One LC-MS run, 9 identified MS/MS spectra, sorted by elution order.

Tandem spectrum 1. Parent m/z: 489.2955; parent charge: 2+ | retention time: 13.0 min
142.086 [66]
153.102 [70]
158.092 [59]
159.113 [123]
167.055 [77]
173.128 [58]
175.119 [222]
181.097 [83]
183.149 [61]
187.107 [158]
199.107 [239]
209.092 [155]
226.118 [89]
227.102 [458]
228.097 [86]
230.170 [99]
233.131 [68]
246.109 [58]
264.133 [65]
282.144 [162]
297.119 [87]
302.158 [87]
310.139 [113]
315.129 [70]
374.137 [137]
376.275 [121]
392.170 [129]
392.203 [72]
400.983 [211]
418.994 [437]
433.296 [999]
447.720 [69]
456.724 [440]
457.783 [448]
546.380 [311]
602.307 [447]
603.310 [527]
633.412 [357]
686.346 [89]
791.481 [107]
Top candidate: VSGTSIGK[TMT6plex] 99%
Fragment matches: 159.113 [a2] | 187.107 [b2] | 226.118 [b3-H2O] | 228.097 [int(SGT-H2O)] | 230.170 [tag ion] | 246.109 [int(SGT)] | 376.275 [y1] | 433.296 [y2] | 546.380 [y3] | 602.307 [b7] | 633.412 [y4] | 791.481 [y6]

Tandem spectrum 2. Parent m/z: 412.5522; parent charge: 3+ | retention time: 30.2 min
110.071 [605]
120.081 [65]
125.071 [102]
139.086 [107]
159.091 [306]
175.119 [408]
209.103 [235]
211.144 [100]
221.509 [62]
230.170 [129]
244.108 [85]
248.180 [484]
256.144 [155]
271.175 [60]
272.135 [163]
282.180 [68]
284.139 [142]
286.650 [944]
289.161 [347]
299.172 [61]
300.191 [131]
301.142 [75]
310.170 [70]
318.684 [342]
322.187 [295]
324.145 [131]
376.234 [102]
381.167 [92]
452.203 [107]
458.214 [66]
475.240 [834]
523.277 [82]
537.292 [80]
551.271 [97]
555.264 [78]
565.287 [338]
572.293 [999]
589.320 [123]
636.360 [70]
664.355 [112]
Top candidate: LAHWGVPWNR 99%
Fragment matches: 110.071 [immonium H] | 159.091 [immonium W] | 175.119 [y1] | 209.103 [int(AH)] | 244.108 [int(WG)] | 256.144 [int(PW-CO)] | 272.135 [y2-NH3] | 284.139 [int(PW)] | 286.650 [y4(2+)] | 289.161 [y2] | 322.187 [b3] | 324.145 [int(HW)] | 381.167 [int(HWG)] | 452.203 [int(AHWG)] | 458.214 [y3-NH3] | 475.240 [y3] | 537.292 [a5] | 555.264 [y4-NH3] | 565.287 [b5] | 572.293 [y4] | 636.360 [a6] | 664.355 [b6]

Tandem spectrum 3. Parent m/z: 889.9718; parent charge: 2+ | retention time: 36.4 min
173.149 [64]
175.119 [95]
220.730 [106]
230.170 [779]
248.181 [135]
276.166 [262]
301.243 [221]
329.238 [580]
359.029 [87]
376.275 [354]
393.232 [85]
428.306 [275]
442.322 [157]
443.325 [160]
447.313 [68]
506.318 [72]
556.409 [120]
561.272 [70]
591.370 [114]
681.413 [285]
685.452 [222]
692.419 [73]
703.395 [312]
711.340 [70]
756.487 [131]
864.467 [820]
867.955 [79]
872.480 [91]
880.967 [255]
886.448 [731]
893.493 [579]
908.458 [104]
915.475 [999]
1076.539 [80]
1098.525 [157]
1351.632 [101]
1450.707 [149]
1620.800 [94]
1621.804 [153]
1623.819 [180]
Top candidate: [TMT6plex]-VVYTGDPDSFAK[TMT6plex] and a sodium ion in place of a proton (+21.982 Da), position not fixed by the fragments 90%
Fragment matches: 230.170 [tag ion] | 301.243 [a1] | 329.238 [b1] | 376.275 [y1] | 428.306 [b2] | 447.313 [y2] | 591.370 [b3] | 681.413 [y4] | 692.419 [b4] | 864.467 [b6] | 880.967 [prec-H2O(2+)] | 915.475 [y6] | 1098.525 [b8] | 1351.632 [y10] | 1450.707 [y11]

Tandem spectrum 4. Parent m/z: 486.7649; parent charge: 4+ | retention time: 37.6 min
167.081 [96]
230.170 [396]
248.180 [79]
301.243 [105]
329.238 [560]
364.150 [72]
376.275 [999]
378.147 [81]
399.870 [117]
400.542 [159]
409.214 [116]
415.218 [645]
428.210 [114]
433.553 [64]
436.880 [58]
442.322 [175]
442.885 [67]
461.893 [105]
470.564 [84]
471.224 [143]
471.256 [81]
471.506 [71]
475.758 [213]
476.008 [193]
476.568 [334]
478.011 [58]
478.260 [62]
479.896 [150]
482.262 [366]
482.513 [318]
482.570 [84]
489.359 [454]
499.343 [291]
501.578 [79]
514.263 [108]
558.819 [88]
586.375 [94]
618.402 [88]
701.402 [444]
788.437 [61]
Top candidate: [TMT6plex]-VLGSDSQTGITEIK[TMT6plex] and a calcium ion in place of two protons (+37.947 Da), position not fixed by the fragments 90%
Fragment matches: 230.170 [tag ion] | 301.243 [a1] | 329.238 [b1] | 376.275 [y1] | 442.322 [b2] | 482.262 [prec-H2O(4+)] | 482.513 [prec-NH3(4+)] | 489.359 [y2] | 499.343 [b3] | 586.375 [b4] | 701.402 [b5] | 788.437 [b6]

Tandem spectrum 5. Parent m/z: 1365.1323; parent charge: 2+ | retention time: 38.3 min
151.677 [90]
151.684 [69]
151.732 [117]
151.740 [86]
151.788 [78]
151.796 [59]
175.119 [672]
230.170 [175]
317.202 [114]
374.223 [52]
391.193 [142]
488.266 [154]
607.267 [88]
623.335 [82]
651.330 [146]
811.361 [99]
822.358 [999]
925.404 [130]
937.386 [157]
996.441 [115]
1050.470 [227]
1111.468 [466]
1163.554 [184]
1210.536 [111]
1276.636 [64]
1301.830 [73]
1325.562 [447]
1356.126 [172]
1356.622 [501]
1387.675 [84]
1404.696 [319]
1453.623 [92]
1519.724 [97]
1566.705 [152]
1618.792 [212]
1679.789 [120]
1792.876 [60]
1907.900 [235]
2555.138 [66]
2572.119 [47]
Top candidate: [TMT6plex]-SGNYC[Carbamidomethyl]NADVDQIILDSQSETDR 99%
Fragment matches: 175.119 [y1] | 230.170 [tag ion] | 317.202 [b1] | 374.223 [b2] | 391.193 [y3] | 488.266 [b3] | 607.267 [y5] | 623.335 [a4] | 651.330 [b4] | 811.361 [b5] | 822.358 [y7] | 925.404 [b6] | 937.386 [y8] | 996.441 [b7] | 1050.470 [y9] | 1111.468 [b8] | 1163.554 [y10] | 1210.536 [b9] | 1276.636 [y11] | 1325.562 [b10] | 1356.126 [prec-H2O(2+)] | 1356.622 [prec-NH3(2+)] | 1387.675 [y12-NH3] | 1404.696 [y12] | 1453.623 [b11] | 1519.724 [y13] | 1566.705 [b12] | 1618.792 [y14] | 1679.789 [b13] | 1792.876 [b14] | 1907.900 [b15] | 2555.138 [b21]

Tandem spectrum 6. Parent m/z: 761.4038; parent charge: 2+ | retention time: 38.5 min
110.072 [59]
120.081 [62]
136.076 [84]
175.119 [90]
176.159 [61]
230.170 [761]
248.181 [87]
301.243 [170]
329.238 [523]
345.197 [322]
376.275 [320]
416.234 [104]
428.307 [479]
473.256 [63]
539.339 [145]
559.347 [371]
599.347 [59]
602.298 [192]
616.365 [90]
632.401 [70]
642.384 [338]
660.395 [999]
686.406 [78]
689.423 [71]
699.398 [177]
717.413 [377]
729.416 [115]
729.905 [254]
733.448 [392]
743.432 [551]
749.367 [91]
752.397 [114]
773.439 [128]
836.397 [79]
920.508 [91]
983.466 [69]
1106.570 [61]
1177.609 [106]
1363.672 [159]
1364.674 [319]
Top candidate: [TMT6plex]-DAGEFSFYK[TMT6plex] 99%
Fragment matches: 120.081 [immonium F] | 136.076 [immonium Y] | 230.170 [tag ion] | 345.197 [b1] | 376.275 [y1] | 416.234 [b2] | 473.256 [b3] | 539.339 [y2] | 602.298 [b4] | 686.406 [y3] | 749.367 [b5] | 752.397 [prec-H2O(2+)] | 773.439 [y4] | 836.397 [b6] | 920.508 [y5] | 983.466 [b7] | 1106.570 [y7] | 1177.609 [y8]

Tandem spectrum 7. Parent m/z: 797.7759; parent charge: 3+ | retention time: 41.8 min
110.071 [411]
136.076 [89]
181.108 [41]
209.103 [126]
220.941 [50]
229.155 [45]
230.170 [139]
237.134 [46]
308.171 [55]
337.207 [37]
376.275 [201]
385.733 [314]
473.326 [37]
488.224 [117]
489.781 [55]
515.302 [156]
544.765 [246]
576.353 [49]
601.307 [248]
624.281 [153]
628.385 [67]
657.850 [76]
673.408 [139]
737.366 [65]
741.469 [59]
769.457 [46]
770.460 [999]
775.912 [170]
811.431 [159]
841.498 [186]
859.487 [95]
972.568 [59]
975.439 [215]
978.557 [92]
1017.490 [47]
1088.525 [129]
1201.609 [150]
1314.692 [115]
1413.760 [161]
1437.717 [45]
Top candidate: [TMT6plex]-GIDC[Carbamidomethyl]NADILLVHAPPAEK[TMT6plex] 99%
Fragment matches: 110.071 [immonium H] | 181.108 [int(HA-CO)] | 209.103 [int(HA)] | 230.170 [tag ion] | 237.134 [int(VH)] | 308.171 [int(VHA)] | 337.207 [y4(2+)] | 376.275 [y1] | 385.733 [y5(2+)] | 489.781 [y7(2+)] | 515.302 [b3] | 576.353 [y3] | 673.408 [y4] | 770.460 [y5] | 775.912 [b12(2+)] | 811.431 [b13(2+)] | 841.498 [y6] | 975.439 [b7] | 978.557 [y7] | 1088.525 [b8] | 1201.609 [b9] | 1314.692 [b10] | 1413.760 [b11]

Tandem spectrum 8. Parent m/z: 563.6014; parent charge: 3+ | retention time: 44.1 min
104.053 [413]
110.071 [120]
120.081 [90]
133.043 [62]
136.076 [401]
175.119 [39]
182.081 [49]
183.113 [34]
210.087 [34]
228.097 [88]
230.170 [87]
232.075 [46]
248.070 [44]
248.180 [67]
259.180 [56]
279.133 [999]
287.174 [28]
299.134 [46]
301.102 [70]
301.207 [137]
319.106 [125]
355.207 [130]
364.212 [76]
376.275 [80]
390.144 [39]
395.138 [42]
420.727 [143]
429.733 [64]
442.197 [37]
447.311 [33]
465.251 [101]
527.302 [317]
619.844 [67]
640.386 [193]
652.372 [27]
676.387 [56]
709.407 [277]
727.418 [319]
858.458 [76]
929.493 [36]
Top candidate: [TMT6plex]-APELSMASC[Carbamidomethyl]AYPY 99%
Fragment matches: 104.053 [immonium M] | 133.043 [immonium C(cam)] | 136.076 [immonium Y] | 182.081 [y1] | 230.170 [tag ion] | 232.075 [int(C[Carbamidomethyl]A)] | 248.070 [int(SC[Carbamidomethyl])] | 279.133 [y2] | 301.207 [b1] | 319.106 [int(ASC[Carbamidomethyl])] | 390.144 [int(ASC[Carbamidomethyl]A)] | 395.138 [int(C[Carbamidomethyl]AY)] | 442.197 [y3] | 527.302 [b3] | 640.386 [b4] | 709.407 [b5-H2O] | 727.418 [b5] | 858.458 [b6] | 929.493 [b7]

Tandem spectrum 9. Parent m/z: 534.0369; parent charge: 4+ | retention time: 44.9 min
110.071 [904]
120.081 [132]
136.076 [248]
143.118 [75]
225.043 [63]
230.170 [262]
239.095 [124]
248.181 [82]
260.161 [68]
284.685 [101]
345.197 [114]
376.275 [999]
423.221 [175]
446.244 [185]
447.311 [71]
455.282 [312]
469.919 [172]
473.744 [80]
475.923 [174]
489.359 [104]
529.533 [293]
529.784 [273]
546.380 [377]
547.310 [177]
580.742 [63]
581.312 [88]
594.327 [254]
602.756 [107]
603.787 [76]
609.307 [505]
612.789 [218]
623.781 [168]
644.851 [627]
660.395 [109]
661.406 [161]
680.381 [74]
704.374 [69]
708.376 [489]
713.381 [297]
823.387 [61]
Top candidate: [TMT6plex]-DTYVHTYDILDGIK[TMT6plex] plus a sodium ion in place of a proton (+21.982 Da), site not determined 90%
Fragment matches: 110.071 [immonium H] | 136.076 [immonium Y] | 230.170 [tag ion] | 345.197 [b1] | 376.275 [y1] | 423.221 [b5(2+)] | 446.244 [b2] | 455.282 [y6(2+)] | 473.744 [b6(2+)] | 475.923 [y10(3+)] | 489.359 [y2] | 529.533 [prec-H2O(4+)] | 529.784 [prec-NH3(4+)] | 546.380 [y3] | 581.312 [a3] | 594.327 [y8(2+)] | 603.787 [b8-H2O(2+)] | 609.307 [b3] | 612.789 [b8(2+)] | 644.851 [y9(2+)] | 680.381 [a4] | 704.374 [y10-H2O(2+)] | 708.376 [b4] | 713.381 [y10(2+)]

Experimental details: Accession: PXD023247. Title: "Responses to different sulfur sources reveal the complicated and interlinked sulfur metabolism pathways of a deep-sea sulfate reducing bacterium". Source organism: Oceanidesulfovibrio marinus. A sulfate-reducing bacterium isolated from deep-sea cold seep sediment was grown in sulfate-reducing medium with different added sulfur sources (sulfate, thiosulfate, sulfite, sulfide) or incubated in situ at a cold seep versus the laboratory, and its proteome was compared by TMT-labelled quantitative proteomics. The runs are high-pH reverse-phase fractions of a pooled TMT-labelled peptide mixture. Recorded for this sample: run type: fraction series; strain: CS1; material: cells. Digestion enzyme: trypsin. Instrument used: Q Exactive Plus. Fragmentation used: HCD.